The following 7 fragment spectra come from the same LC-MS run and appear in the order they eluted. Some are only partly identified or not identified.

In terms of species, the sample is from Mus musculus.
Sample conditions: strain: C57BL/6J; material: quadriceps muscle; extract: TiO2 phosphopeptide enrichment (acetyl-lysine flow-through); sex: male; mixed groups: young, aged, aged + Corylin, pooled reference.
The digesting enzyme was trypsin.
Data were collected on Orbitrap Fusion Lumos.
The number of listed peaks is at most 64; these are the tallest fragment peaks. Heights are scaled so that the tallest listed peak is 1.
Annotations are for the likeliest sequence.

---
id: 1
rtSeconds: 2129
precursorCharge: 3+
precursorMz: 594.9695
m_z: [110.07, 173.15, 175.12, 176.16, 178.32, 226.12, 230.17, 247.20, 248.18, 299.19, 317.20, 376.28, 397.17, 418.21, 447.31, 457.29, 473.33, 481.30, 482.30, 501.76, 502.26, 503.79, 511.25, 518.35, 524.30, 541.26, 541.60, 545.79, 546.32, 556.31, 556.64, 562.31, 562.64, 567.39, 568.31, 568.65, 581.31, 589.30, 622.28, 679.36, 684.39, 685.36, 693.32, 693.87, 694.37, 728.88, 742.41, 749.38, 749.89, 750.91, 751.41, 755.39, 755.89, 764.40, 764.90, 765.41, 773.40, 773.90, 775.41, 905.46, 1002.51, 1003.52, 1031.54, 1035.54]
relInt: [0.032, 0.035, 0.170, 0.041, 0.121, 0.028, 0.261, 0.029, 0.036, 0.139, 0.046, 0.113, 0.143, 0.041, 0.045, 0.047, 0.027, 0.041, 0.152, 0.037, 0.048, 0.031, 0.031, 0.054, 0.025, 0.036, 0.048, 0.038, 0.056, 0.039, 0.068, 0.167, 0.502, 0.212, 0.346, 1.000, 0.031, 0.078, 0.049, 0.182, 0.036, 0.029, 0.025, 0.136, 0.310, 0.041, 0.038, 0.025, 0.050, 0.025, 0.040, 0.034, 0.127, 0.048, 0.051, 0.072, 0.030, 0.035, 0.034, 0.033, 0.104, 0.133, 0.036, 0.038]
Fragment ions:
* 175.12 = y1
* 230.17 = whole tag
* 397.17 = b1
* 418.21 = y3-NH3
* 501.76 = y8-NH3^2+
* 503.79 = b8-H3PO4^2+
* 524.30 = b3-H3PO4
* 545.79 = y9^2+
* 562.31 = prec-H3PO4^3+
* 581.31 = y10^2+
* 622.28 = b3
* 679.36 = y5
* 693.32 = b4
* 693.87 = y12^2+
* 905.46 = y7-NH3
* 1002.51 = y8-NH3
Candidate: [TMT6plex]-S[Phospho]PQAAPSRPFPYR
Confidence: 90%
Explained intensity: 24% | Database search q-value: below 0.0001 | Neutral mass: 1781.887 Da

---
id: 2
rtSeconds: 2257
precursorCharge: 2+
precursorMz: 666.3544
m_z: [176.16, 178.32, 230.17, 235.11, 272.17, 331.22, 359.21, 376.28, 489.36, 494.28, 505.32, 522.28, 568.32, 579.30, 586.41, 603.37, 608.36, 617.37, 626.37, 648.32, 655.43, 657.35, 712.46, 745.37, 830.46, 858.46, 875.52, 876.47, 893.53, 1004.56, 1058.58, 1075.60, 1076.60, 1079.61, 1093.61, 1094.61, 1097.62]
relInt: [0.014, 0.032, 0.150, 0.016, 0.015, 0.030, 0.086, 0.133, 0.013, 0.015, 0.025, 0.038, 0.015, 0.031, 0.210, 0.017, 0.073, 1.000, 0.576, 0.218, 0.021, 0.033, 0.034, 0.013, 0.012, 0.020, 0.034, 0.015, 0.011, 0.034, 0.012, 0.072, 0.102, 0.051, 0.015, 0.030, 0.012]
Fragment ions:
* 230.17 = whole tag
* 331.22 = a1
* 359.21 = b1
* 376.28 = y1
* 489.36 = y2
* 494.28 = a2
* 522.28 = b2
* 579.30 = b3
* 586.41 = y3
* 617.37 = prec-H3PO4^2+
* 648.32 = b4-H3PO4
* 655.43 = y4-H3PO4
* 657.35 = prec-H2O^2+
* 712.46 = y5-H3PO4
* 745.37 = b5-H3PO4
* 858.46 = b6-H3PO4
* 875.52 = y6-H3PO4
Candidate: [TMT6plex]-EYGS[Phospho]PLK[TMT6plex]
Confidence: 99%
Explained intensity: 64% | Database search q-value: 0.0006 | Neutral mass: 1330.694 Da

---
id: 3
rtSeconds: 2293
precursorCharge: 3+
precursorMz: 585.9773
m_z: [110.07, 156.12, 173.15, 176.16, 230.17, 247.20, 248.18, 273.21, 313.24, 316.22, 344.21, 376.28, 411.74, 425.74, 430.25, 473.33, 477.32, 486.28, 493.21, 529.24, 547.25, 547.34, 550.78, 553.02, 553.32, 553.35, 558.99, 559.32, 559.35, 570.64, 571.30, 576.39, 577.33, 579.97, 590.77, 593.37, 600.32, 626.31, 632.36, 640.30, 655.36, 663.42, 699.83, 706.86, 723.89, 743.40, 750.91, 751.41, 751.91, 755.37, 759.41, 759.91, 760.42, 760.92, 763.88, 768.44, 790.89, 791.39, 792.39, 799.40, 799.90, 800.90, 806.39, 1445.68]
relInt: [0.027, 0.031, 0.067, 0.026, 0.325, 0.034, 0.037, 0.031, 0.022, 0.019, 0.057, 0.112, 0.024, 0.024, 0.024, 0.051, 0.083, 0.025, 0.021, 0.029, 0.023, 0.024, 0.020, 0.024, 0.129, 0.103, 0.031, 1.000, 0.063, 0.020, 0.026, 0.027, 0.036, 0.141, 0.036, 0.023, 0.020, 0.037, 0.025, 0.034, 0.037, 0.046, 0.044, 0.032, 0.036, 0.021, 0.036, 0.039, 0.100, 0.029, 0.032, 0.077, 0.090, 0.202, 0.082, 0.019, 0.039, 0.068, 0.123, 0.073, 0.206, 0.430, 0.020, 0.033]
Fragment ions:
* 230.17 = whole tag
* 316.22 = a1
* 344.21 = b1
* 376.28 = y1
* 425.74 = b3^2+
* 477.32 = y2
* 493.21 = b2
* 547.25 = b4^2+
* 553.32 = prec-H3PO4^3+
* 576.39 = y3
* 579.97 = prec-H2O^3+
* 590.77 = b5^2+
* 632.36 = y6^2+
* 640.30 = b6^2+
* 663.42 = y4
* 706.86 = y7^2+
Candidate: [TMT6plex]-NC[Methylthio]K[TMT6plex]Y[Phospho]SVTK[TMT6plex]
Confidence: 99%
Explained intensity: 24% | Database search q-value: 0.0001 | Neutral mass: 1754.910 Da

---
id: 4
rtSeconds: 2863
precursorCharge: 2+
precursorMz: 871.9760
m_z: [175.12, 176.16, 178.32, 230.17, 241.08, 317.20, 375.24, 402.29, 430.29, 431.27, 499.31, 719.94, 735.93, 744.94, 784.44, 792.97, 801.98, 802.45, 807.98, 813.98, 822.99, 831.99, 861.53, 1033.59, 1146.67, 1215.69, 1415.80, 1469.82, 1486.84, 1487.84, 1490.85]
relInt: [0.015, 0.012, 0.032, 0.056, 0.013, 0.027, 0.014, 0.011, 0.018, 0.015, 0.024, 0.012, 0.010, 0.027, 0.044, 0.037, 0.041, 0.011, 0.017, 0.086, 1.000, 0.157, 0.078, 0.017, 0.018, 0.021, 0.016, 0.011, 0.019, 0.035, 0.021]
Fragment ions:
* 175.12 = y1
* 230.17 = whole tag
* 317.20 = b1
* 375.24 = y3
* 402.29 = a2
* 430.29 = b2
* 431.27 = y5^2+
* 499.31 = b3-H3PO4
* 735.93 = b10-H3PO4^2+
* 784.44 = b6-H3PO4
* 822.99 = prec-H3PO4^2+
* 861.53 = y5
* 1033.59 = y7
* 1146.67 = y8
* 1215.69 = y9-H3PO4
Candidate: [TMT6plex]-SLS[Phospho]LGDK[TMT6plex]EISR
Confidence: 99%
Explained intensity: 71% | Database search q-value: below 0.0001 | Neutral mass: 1741.937 Da

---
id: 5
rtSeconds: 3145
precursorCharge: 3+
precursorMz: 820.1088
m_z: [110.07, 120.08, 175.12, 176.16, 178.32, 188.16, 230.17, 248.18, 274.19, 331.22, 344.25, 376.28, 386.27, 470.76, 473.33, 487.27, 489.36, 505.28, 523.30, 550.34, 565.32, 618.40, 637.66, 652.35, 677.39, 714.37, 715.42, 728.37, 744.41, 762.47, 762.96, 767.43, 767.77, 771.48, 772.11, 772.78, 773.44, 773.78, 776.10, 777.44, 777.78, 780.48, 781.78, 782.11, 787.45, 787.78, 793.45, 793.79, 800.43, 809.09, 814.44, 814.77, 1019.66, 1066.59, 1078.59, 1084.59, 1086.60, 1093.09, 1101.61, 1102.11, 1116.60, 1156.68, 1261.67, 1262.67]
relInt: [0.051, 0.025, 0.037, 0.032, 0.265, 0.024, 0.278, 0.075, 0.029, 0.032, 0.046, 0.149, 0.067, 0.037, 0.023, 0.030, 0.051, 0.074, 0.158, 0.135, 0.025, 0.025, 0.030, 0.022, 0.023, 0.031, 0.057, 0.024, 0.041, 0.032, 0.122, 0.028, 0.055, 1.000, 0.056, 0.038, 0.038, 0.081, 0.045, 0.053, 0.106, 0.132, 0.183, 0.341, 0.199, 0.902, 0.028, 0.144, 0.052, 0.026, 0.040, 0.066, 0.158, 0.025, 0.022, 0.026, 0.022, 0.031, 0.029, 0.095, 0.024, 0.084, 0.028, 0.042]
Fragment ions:
* 120.08 = imm. F
* 230.17 = whole tag
* 331.22 = b1
* 376.28 = y1
* 489.36 = y2
* 550.34 = y7^2+
* 565.32 = b3
* 618.40 = y3
* 652.35 = b4
* 787.45 = prec-H3PO4^3+
* 814.44 = prec-NH3^3+
* 814.77 = prec-NH3^3+ isotope
* 1261.67 = b10-H3PO4
* 1262.67 = b10-H3PO4 isotope
Candidate: [TMT6plex]-TSFSLSRPSS[Phospho]PRVEELK[TMT6plex]
Confidence: 65%
Could also be: [TMT6plex]-TSFSLS[Phospho]RPSSPRVEELK[TMT6plex], 15%; [TMT6plex]-TSFSLSRPS[Phospho]SPRVEELK[TMT6plex], 5%
Neutral mass: 2457.305 Da

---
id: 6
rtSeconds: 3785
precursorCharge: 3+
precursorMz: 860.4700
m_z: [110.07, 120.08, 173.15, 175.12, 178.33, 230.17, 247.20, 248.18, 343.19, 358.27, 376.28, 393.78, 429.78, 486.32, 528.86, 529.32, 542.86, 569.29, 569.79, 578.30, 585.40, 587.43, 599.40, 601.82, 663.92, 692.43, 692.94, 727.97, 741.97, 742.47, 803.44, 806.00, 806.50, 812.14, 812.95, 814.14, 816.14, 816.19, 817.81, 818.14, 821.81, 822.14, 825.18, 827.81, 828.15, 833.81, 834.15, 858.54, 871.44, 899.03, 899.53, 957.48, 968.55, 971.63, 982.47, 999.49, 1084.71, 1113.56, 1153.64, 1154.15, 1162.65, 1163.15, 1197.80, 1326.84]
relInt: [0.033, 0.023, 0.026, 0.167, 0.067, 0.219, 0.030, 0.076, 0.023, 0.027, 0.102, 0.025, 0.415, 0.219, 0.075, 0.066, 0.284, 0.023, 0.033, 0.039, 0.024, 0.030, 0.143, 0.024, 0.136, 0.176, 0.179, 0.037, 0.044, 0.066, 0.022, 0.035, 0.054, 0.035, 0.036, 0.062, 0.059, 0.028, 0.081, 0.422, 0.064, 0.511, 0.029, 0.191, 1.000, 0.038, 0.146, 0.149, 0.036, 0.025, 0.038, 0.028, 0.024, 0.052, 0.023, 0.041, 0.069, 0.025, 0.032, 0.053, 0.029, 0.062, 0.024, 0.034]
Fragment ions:
* 175.12 = y1
* 230.17 = whole tag
* 343.19 = y6-H3PO4^2+
* 429.78 = b4^2+
* 486.32 = b5^2+
* 529.32 = y4
* 542.86 = b6^2+
* 578.30 = y11-H3PO4^2+
* 587.43 = b1
* 599.40 = b7^2+
* 663.92 = b8^2+
* 692.43 = b9^2+
* 692.94 = b9^2+ isotope
* 741.97 = b10^2+
* 742.47 = b10^2+ isotope
* 806.00 = b11^2+
* 806.50 = b11^2+ isotope
* 827.81 = prec-H3PO4^3+
* 858.54 = b4
* 871.44 = y8-H3PO4
* 899.03 = b13^2+
* 899.53 = b13^2+ isotope
* 971.63 = b5
* 999.49 = y9-H3PO4
* 1084.71 = b6
* 1154.15 = b18-H3PO4^2+
* 1197.80 = b7
* 1326.84 = b8
Candidate: [TMT6plex]-K[TMT6plex]GVDLLLEGVQGESS[Phospho]PTRR
Confidence: 80%
Could also be: [TMT6plex]-K[TMT6plex]GVDLLLEGVQGES[Phospho]SPTRR, 15%
Neutral mass: 2578.388 Da

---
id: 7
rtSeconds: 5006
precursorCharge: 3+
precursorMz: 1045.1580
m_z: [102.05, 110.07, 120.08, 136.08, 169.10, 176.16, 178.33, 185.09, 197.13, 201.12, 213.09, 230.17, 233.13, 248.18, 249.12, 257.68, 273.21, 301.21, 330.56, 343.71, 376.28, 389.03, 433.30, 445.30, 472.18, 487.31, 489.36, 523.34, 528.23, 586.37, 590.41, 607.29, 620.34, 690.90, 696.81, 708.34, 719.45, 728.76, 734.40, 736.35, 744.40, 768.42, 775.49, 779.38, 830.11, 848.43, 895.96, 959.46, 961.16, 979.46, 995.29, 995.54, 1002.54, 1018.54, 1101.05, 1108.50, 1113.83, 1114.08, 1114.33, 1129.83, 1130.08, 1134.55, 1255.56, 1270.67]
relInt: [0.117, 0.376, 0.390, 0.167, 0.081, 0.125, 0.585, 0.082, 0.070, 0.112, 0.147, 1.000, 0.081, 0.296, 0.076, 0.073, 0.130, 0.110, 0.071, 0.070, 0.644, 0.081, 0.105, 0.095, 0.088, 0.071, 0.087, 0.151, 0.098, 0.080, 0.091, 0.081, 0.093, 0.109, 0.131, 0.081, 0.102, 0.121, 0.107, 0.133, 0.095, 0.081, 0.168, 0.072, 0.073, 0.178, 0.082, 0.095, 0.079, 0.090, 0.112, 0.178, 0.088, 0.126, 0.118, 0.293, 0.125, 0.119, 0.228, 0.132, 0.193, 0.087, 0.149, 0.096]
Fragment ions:
* 102.05 = imm. E
* 110.07 = imm. H
* 120.08 = imm. F
* 136.08 = imm. Y
* 230.17 = whole tag
* 273.21 = a1
* 301.21 = b1
* 376.28 = y1
* 445.30 = y2-H3PO4
* 696.81 = b10^2+
* 708.34 = b4
* 779.38 = b5
* 979.46 = b7
* 1108.50 = b8
* 1255.56 = b9
* 1270.67 = y9-H3PO4
Candidate: [TMT6plex]-AYEDAAEEFHPYIPFFATFDS[Phospho]K[TMT6plex]
Confidence: 65%
Could also be: [TMT6plex]-AYEDAAEEFHPYIPFFAT[Phospho]FDSK[TMT6plex], 20%
Neutral mass: 3132.452 Da